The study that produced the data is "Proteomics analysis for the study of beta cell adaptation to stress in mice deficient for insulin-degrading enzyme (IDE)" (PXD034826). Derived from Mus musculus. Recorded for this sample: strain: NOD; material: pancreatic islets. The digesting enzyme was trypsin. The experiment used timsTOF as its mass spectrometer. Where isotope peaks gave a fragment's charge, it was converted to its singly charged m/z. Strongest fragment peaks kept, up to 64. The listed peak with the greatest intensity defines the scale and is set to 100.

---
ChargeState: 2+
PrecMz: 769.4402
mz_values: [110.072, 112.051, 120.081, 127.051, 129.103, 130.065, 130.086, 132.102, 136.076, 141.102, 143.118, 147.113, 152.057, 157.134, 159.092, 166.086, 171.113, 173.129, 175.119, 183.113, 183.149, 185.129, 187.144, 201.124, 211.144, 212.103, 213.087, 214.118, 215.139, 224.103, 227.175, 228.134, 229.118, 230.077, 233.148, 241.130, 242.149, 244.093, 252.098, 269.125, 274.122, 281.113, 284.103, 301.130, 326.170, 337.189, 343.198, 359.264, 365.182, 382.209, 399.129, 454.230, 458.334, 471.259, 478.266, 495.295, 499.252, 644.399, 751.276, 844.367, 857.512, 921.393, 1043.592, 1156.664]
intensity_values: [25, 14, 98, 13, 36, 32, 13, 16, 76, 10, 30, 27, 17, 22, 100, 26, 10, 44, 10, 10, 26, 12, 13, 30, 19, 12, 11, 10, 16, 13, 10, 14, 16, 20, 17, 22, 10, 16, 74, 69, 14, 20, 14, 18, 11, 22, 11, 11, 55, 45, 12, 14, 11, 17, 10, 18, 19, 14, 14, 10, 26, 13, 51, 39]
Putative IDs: {"[+57.0215]-NPILWNVADVVIK": "less likely"}
Peaks accounted for: 129.103 = y1-H2O; 130.086 = y1-NH3; 147.113 = y1; 159.092 = Imm-W; 241.130 = a2; 252.098 = b2-NH3; 269.125 = b2; 359.264 = y3; 365.182 = b3-NH3; 382.209 = b3; 458.334 = y4; 478.266 = b4-NH3; 495.295 = b4; 644.399 = y6; 857.512 = y8; 1043.592 = y9; 1156.664 = y10